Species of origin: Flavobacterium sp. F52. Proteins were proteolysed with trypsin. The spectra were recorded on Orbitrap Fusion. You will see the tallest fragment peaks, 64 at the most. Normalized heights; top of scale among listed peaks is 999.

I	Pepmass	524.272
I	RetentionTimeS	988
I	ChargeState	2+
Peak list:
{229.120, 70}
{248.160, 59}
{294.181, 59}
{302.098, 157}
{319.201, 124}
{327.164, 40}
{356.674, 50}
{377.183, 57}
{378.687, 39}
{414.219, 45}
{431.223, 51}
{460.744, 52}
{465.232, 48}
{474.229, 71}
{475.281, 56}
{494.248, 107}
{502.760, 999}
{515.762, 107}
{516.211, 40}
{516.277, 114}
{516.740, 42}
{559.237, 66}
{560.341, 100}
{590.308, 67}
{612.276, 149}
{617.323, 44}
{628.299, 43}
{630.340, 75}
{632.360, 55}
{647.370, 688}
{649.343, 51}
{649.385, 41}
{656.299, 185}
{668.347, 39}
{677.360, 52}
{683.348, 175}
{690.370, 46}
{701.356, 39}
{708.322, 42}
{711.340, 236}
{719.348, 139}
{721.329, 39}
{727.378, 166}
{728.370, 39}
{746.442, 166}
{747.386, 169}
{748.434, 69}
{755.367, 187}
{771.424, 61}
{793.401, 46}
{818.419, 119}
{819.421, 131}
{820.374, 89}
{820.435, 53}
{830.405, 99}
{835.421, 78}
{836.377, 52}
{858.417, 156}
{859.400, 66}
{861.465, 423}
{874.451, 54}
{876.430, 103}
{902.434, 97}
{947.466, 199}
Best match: GEDVSQLATK
Confidence in the match: fairly confident
Next best: none close
PTMs: none
Bond coverage: 6 of 9
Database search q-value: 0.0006
Measured neutral mass: 1046.529 Da
Peak identities: y2 (248.160) | b3 (302.098) | y3 (319.201) | prec-NH3^2+ (515.762) | y5 (560.341) | y6-NH3 (630.340) | y6 (647.370) | b7-H2O (711.340) | y7 (746.442) | y8 (861.465)